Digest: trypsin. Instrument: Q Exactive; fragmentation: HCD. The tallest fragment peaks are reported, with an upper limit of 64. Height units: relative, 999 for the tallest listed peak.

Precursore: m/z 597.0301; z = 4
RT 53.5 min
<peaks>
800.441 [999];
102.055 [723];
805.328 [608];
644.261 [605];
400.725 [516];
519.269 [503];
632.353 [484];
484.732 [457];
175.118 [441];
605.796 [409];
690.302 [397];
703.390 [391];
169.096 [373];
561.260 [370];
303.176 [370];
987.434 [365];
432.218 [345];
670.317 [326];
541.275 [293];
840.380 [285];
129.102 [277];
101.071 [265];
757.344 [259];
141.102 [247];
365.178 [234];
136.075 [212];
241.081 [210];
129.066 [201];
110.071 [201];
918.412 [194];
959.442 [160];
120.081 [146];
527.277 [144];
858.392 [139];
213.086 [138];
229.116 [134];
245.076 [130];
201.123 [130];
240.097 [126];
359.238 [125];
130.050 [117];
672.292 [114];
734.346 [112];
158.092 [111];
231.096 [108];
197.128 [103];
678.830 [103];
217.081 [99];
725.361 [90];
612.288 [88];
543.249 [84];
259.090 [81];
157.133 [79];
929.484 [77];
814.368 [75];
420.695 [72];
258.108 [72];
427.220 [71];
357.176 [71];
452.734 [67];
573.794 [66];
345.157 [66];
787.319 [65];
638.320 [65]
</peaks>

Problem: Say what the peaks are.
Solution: 102.055 -> immonium E; 805.328 -> y7; 484.732 -> b8 2+; 175.118 -> y1; 605.796 -> b10 2+; 690.302 -> y6; 561.260 -> y5; 303.176 -> y3; 432.218 -> y4; 670.317 -> b11 2+; 541.275 -> b9 2+; 101.071 -> immonium Q; 110.071 -> immonium H; 918.412 -> y8; 229.116 -> b4-H2O 2+; 240.097 -> internal-EGA-H2O; 672.292 -> y6-H2O; 734.346 -> b12 2+; 158.092 -> y1-NH3; 612.288 -> b5; 543.249 -> y5-H2O; 258.108 -> internal-EGA; 427.220 -> b7 2+; 357.176 -> internal-IQD; 787.319 -> y7-H2O

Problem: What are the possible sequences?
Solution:
  KM[+15.9949]QAHIQDLEEQLDEEEGAR - near certain, 99%
Another precursor seems to contribute: AGDREDITEPAIC[+57.0215]ALR/3 at m/z 596.30, with 129.066 -> b2; 359.238 -> y3; 519.269 -> y4; 632.353 -> y5; 644.261 -> b6; 703.390 -> y6; 757.344 -> b7; 800.441 -> y7; 858.392 -> b8; 929.484 -> y8; 987.434 -> b9